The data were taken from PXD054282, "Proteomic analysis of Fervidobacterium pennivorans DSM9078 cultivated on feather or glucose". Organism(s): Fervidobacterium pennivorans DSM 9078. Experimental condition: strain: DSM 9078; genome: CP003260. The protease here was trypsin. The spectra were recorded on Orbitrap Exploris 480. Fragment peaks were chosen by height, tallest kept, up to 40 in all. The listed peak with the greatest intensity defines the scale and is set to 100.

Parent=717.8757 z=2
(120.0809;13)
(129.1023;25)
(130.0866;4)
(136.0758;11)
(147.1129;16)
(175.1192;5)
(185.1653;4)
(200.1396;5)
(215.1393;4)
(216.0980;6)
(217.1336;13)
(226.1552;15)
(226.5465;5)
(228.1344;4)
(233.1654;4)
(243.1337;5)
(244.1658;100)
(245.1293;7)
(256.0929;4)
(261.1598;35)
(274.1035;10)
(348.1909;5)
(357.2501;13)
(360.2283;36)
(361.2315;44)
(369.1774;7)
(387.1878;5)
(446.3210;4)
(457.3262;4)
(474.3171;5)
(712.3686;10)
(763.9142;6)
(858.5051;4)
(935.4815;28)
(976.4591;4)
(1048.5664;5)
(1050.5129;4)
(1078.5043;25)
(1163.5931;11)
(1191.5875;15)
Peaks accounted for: 129.1023 (y1-H2O), 130.0866 (y1-NH3), 147.1129 (y1), 215.1393 (internal TL), 226.1552 (y2-H2O), 244.1658 (y2), 256.0929 (b3-H2O), 274.1035 (b3), 357.2501 (y3), 369.1774 (b4-H2O), 387.1878 (b4), 935.4815 (y9), 1048.5664 (y10), 1050.5129 (a11), 1078.5043 (b11), 1163.5931 (a12), 1191.5875 (b12)
Putative peptide: DGTLIPSAATEIPK plus a sodium ion in place of a proton (+21.982 Da), site not determined
Posterior probability: 40%
Next best: something else, probability 60%
Observed mass: 1433.737 Da